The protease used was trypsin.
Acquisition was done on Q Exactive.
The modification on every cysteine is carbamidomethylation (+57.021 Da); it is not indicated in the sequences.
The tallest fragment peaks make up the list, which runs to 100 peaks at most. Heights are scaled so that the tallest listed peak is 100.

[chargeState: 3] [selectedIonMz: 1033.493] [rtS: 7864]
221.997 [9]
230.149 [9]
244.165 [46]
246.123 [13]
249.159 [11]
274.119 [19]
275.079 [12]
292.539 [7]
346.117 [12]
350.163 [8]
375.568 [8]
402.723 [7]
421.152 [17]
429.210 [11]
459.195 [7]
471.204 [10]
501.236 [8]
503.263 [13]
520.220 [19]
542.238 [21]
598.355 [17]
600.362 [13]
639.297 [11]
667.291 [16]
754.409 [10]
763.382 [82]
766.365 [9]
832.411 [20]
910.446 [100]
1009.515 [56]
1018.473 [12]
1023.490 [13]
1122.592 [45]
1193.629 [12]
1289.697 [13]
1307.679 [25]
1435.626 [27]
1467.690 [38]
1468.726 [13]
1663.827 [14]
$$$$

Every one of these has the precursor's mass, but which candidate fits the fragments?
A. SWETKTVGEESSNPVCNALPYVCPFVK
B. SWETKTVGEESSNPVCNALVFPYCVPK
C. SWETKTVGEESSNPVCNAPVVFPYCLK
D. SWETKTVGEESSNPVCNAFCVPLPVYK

Best fit: B
For the b and y ions, the match counts are 10 for A, 14 for B, 9 for C and 9 for D.

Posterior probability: 0.99
Fragment ions: internal-TK at 230.149; y2 at 244.165; a2 at 246.123; b2 at 274.119; internal-CN at 275.079; internal-CNA at 346.117; internal-PYC at 421.152; internal-NPVC at 471.204; b9-NH3^2 at 501.236; y4 at 503.263; internal-PYCV at 520.220; internal-PVCNA at 542.238; y6 at 763.382; b7 at 832.411; y7 at 910.446; y8 at 1009.515; b9 at 1018.473; y9 at 1122.592; y10 at 1193.629; y11 at 1307.679; b13 at 1435.626; y12 at 1467.690; y14 at 1663.827